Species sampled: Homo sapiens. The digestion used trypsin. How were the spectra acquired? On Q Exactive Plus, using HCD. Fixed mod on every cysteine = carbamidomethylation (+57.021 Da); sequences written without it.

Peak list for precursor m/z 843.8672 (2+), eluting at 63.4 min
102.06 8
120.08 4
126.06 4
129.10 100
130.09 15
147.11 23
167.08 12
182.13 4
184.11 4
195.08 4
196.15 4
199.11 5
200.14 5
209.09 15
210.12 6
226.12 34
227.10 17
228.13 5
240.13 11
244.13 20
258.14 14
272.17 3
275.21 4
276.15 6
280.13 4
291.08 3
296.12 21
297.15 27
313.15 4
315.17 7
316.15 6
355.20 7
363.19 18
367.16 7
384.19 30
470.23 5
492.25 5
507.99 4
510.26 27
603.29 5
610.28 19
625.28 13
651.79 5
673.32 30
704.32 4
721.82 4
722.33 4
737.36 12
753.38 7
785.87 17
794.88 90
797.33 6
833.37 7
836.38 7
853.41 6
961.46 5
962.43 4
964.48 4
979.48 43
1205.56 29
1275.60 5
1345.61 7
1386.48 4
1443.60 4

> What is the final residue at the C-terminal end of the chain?
Lysine, K.

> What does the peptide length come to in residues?
Number of residues: 14.

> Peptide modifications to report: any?
Yes, record phosphorylation on S4.

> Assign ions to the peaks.
imm(E) = 102.06; imm(F) = 120.08; y1-H2O+ = 129.10; y1-NH3+ = 130.09; y1+ = 147.11; KA internal = 200.14; b2-H2O+ = 226.12; b2-NH3+ = 227.10; b2+ = 244.13; y2-H2O+ = 258.14; y2+ = 276.15; b3-H2O+ = 297.15; b3+ = 315.17; PEK internal = 355.20; y3+ = 363.19; b4-H3PO4+ = 384.19; PEKD internal = 470.23; y4-H2O+ = 492.25; y4+ = 510.26; y10++ = 603.29; b6-H3PO4+ = 610.28; y5+ = 625.28; y12-H3PO4++ = 673.32; PEKDFS internal = 704.32; b13-H3PO4++ = 721.82; y13-H3PO4++ = 737.36; y6+ = 753.38; parent-H3PO4++ = 794.88; b8-H3PO4+ = 836.38; y8-H2O+ = 961.46; b9-H3PO4+ = 964.48; y8+ = 979.48; y10+ = 1205.56; y12-H3PO4+ = 1345.61; y12+ = 1443.60

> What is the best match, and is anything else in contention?
DKAS[+79.9663]PEPEKDFSEK, 99%

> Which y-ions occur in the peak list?
y1, y2, y3, y4, y5, y6, y8, y10 and y12.

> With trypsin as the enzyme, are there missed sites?
n = 2; after K2 and K9.

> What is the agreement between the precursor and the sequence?
The m/z calculates to 843.8666, so the error is +0.8 ppm.

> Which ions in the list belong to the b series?
b2 and b3.